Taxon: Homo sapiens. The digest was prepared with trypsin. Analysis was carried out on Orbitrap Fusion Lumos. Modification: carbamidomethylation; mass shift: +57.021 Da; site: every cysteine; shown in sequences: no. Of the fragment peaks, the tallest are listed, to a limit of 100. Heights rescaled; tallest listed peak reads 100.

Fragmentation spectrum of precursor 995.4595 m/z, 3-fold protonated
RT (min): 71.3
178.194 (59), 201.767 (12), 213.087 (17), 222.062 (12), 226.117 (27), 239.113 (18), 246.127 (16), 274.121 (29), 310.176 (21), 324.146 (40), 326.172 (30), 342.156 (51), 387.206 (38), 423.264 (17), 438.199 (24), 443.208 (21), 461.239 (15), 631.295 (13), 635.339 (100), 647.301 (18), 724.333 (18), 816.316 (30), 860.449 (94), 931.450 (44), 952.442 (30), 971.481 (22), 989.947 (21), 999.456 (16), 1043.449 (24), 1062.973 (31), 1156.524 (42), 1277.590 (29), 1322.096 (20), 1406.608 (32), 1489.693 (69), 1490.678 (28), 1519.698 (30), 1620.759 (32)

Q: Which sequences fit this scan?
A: GFHTEEDIGGLHATIECEQPQPDLYK
Confidence: almost certain, 99%
Runners-up: none close

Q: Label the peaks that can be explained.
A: {"213.087": "PD internal", "226.117": "QP internal", "239.113": "HT internal", "310.176": "y2", "324.146": "b3-H2O", "326.172": "PDL internal", "342.156": "b3", "423.264": "y3", "438.199": "PQPD internal", "443.208": "b4", "635.339": "y5", "647.301": "b12^2", "724.333": "b14-H2O^2", "816.316": "b7", "860.449": "y7", "971.481": "y16^2", "989.947": "b18-H2O^2", "1043.449": "b10", "1062.973": "b19^2", "1156.524": "b11", "1277.590": "y10", "1322.096": "y23^2", "1406.608": "y11", "1519.698": "y12", "1620.759": "y13"}

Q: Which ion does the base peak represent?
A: The ion y5 gives the peak at m/z 635.339; it corresponds to the last 5 residues (PDLYK), charge 1+.